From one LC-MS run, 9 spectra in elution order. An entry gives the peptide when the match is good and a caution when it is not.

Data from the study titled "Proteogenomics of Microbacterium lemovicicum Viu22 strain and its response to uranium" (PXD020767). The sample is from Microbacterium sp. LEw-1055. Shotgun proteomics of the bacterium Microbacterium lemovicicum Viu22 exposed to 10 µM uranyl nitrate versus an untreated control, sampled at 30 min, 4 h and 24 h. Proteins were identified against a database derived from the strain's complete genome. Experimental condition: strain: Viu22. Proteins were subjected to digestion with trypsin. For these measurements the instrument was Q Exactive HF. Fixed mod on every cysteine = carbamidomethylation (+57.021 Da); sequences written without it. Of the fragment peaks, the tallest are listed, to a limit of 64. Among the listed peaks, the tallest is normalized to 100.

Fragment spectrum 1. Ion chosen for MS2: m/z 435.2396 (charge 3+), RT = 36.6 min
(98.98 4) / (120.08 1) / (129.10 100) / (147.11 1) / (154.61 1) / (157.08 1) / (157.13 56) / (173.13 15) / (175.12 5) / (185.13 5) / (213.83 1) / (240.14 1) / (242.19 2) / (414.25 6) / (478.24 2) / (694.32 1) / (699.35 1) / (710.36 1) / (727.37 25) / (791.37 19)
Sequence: AISLKPTDGM[Oxidation]VR (prob. 90%)
Monoisotopic mass: 1302.6966 Da; Intensity explained: 47%; Cleavages seen: 5 of 11
Assigned peaks:
- 157.13: a2
- 175.12: y1
- 185.13: b2
- 414.25: y4-CH4SO
- 478.24: y4
- 694.32: y6
- 727.37: y7-CH4SO
- 791.37: y7

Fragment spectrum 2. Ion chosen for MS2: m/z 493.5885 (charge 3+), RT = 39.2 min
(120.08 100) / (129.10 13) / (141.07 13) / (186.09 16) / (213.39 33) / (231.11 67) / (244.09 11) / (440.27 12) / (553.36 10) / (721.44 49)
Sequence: [Gln->pyro-Glu]-QFANEANPAIHRK (prob. 90%)
Monoisotopic mass: 1477.7426 Da; Intensity explained: 81%; Cleavages seen: 3 of 12
Assigned peaks:
- 120.08: immonium F
- 129.10: y1-H2O
- 231.11: a2
- 244.09: internal-NE
- 440.27: y3
- 553.36: y4
- 721.44: y6

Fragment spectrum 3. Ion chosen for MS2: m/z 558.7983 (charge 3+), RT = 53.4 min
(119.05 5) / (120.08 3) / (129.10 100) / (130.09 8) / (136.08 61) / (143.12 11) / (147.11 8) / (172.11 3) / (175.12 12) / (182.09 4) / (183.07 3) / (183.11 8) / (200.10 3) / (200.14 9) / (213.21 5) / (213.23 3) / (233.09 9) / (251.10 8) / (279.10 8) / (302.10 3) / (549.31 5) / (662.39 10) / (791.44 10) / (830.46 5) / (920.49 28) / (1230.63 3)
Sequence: unknown

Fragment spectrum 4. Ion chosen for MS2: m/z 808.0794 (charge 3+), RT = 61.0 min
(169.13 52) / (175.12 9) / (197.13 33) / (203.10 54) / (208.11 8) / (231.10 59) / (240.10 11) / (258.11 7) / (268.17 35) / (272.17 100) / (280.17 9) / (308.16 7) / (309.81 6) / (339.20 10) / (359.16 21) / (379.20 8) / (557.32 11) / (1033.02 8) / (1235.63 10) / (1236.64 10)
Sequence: no peptide assigned

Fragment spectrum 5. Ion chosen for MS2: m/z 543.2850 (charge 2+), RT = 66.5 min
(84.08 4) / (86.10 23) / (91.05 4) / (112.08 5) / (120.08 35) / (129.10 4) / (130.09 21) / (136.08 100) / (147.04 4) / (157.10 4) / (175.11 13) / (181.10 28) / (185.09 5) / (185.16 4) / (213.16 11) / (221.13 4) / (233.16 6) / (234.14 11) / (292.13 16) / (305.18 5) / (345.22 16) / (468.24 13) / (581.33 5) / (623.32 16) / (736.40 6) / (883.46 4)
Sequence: TTFIYDAVR (prob. 99%)
Monoisotopic mass: 1084.5553 Da; Intensity explained: 60%; Cleavages seen: 4 of 8
Assigned peaks:
- 86.10: immonium L/I
- 120.08: immonium F
- 136.08: immonium Y
- 175.11: a2
- 185.09: b2-H2O
- 345.22: y3
- 623.32: y5
- 736.40: y6
- 883.46: y7

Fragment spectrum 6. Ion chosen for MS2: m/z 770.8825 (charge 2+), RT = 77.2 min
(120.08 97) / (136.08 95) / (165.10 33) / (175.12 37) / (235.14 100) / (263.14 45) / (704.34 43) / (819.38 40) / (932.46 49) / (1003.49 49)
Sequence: YVFQAIDAGCAAVR (prob. 90%)
Monoisotopic mass: 1539.7504 Da; Intensity explained: 94%; Cleavages seen: 6 of 13
Assigned peaks:
- 120.08: immonium F
- 136.08: immonium Y
- 175.12: y1
- 235.14: a2
- 263.14: b2
- 704.34: y7
- 819.38: y8
- 932.46: y9
- 1003.49: y10

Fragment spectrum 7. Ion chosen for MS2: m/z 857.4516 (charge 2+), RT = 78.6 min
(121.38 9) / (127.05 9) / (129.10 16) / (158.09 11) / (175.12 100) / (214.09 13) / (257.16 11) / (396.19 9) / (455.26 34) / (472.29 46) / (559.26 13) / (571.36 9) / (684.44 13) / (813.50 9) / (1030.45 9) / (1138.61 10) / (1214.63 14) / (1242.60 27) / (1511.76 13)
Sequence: [Gln->pyro-Glu]-QLGNYGREEIVPTVR (prob. 90%)
Monoisotopic mass: 1712.8846 Da; Intensity explained: 78%; Cleavages seen: 6 of 14
Assigned peaks:
- 158.09: y1-NH3
- 175.12: y1
- 257.16: y2-NH3
- 396.19: b4
- 455.26: y4-NH3
- 472.29: y4
- 559.26: b5
- 571.36: y5
- 684.44: y6
- 1030.45: b9
- 1138.61: y10-NH3
- 1242.60: b11

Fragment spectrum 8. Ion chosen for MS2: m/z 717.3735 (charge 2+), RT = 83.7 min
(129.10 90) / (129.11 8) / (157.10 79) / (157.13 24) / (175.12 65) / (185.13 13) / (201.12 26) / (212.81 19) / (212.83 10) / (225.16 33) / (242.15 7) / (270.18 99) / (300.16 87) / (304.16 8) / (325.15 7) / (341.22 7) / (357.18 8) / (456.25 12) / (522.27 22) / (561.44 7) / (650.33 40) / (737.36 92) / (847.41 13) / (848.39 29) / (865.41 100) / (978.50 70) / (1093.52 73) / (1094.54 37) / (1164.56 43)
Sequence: GVLADIQSGAFAER (prob. 99%)
Monoisotopic mass: 1432.7310 Da; Intensity explained: 88%; Cleavages seen: 10 of 13
Assigned peaks:
- 129.10: a2
- 129.11: immonium R
- 157.10: b2
- 157.13: internal-LA-CO
- 175.12: y1
- 185.13: internal-LA
- 242.15: internal-IQ
- 270.18: b3
- 300.16: internal-LAD
- 304.16: y2
- 341.22: b4
- 357.18: internal-DIQ
- 456.25: b5
- 522.27: y4
- 650.33: y6
- 737.36: y7
- 847.41: y8-H2O
- 848.39: y8-NH3
- 865.41: y8
- 978.50: y9
- 1093.52: y10
- 1164.56: y11

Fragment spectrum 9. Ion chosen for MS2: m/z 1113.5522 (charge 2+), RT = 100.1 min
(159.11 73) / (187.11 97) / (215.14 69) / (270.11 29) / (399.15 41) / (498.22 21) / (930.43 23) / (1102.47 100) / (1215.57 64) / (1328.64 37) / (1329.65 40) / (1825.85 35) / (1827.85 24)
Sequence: SVLTPGDEVLLGDDVYGGTYR (prob. 90%)
Monoisotopic mass: 2225.0852 Da; Intensity explained: 86%; Cleavages seen: 6 of 20
Assigned peaks:
- 159.11: a2
- 187.11: b2
- 215.14: internal-LT
- 399.15: internal-PGDE
- 498.22: internal-PGDEV
- 930.43: y8
- 1102.47: y10
- 1215.57: y11
- 1328.64: y12
- 1825.85: y17